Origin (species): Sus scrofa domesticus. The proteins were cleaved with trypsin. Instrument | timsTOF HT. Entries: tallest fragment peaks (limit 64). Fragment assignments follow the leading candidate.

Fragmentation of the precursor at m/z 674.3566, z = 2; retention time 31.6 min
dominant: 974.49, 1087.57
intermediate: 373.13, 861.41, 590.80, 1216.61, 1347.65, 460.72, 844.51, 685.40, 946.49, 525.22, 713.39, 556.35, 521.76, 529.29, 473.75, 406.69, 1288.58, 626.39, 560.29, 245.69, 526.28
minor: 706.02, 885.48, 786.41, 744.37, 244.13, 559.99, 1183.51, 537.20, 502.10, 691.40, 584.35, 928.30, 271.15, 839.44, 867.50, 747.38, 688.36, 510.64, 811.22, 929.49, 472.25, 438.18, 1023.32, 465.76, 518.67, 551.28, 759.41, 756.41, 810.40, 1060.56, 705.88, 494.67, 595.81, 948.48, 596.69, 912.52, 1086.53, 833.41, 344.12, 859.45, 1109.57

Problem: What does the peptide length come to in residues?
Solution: 12 residues.

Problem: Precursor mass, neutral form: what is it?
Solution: Subtract 1.00728 from the m/z and multiply the result by 2: 1346.699 Da.

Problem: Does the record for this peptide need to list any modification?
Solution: No reportable modification.

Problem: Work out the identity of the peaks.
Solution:
y7+ 844.51
b7+ 747.38
b8+ 861.41
b9+ 974.49
b10+ 1087.57
b11+ 1216.61
y5-NH3+ 584.35
b4-H2O+ 373.13
a8+ 833.41
a9+ 946.49

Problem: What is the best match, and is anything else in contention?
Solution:
1) DSSTLSRNIIEL (0.99)

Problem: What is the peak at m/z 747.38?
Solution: m/z 747.38: b7+, the first 7 residues (DSSTLSR), charge 1+.